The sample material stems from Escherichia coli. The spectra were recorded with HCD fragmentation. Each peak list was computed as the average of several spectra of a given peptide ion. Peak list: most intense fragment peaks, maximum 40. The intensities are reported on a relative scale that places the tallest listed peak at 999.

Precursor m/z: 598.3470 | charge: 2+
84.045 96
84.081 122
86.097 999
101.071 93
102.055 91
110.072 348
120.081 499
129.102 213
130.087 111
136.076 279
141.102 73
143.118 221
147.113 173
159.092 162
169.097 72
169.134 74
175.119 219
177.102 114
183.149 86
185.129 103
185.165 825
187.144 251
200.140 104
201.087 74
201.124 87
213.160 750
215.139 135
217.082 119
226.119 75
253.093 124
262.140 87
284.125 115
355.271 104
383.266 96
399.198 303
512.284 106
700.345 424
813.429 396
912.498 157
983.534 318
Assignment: VLAVIGMLHDK - 99%
Modified residues: none; Chemical formula: C54H94N14O14S; Intensity explained: 65%; Cleavages seen: 8 of 10; Source protein: Dihydrofolate synthase/folylpolyglutamate synthase (folC, P08192); Location: 326-336
Peaks accounted for: imm K-17 (84.081), imm L/I (86.097), imm H (110.072), y1-18 (129.102), y1-17 (130.087), y1 (147.113), internal-LA (185.129), a2 (185.165), b2 (213.160), internal-HD (253.093), y2 (262.140), a4 (355.271), b4 (383.266), y3 (399.198), y4 (512.284), y6 (700.345), y7 (813.429), y8 (912.498), y9 (983.534)